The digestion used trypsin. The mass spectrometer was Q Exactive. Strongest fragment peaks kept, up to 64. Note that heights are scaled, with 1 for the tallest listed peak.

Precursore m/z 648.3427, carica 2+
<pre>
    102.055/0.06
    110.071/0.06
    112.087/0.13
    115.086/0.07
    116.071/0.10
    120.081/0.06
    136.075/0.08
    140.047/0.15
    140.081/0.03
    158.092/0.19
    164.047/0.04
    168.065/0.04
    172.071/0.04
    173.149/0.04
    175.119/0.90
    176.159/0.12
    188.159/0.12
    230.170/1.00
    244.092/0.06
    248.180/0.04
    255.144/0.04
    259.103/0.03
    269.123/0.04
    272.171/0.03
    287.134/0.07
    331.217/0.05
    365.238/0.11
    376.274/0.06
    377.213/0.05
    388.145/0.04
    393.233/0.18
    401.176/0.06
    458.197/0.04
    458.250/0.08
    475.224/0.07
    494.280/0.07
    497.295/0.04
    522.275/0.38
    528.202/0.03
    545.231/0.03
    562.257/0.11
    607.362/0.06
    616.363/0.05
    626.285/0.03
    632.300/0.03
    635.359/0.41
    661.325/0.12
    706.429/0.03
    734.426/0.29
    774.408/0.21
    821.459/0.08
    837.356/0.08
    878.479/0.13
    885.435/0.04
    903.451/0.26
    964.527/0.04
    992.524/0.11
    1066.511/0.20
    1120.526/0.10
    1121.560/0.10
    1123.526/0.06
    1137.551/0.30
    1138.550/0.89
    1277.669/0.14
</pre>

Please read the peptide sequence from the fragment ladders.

Converting the precursor at m/z 648.3427 (2+) to neutral mass gives 1294.671 Da.

y series, read from the C-terminus, beginning at water plus a proton (19.018):
y1 175.119: +156.101 = R
y 475.224: +300.105 = maybe H + Y, or N + W; order not shown
y 562.257: +87.033 = S
y 661.325: +99.068 = V
y 774.408: +113.083 = L/I
y 903.451: +129.043 = E
Beyond the last y ion, up to the whole peptide (MH+): 392.23 = Y with the terminal +229.16

The b ions, taken from the N-terminus, build up from a proton (1.007):
b1 393.233: +392.226 = Y with the terminal +229.16
b2 522.275: +129.042 = E
b3 635.359: +113.084 = L/I
b4 734.426: +99.067 = V
b5 821.459: +87.033 = S
b6 878.479: +57.020 = G
b7 992.524: +114.045 = N
b8 1121.560: +129.036 = E
MH+ - H2O - last b ion: 156.11 = R

The spectrum matches [TMT6plex]-YEIVSGNER, whose calculated mass is 1294.672 Da. The ladders do not distinguish L from I.

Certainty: almost certain, 99%
Fragment matches:
175.119  y1
475.224  y4
562.257  y5
661.325  y6
774.408  y7
903.451  y8
393.233  b1
522.275  b2
635.359  b3
734.426  b4
821.459  b5
878.479  b6
992.524  b7
1121.560  b8
158.092  y1-NH3
287.134  y2-NH3
401.176  y3-NH3
458.197  y4-NH3
545.231  y5-NH3
885.435  y8-H2O
365.238  a1
494.280  a2
607.362  a3
706.429  a4
964.527  a7
172.071  internal GN
244.092  internal NE
259.103  internal SGN
388.145  internal SGNE
102.055  immonium E
112.087  immonium R-NH3
136.075  immonium Y
230.170  cleaved tag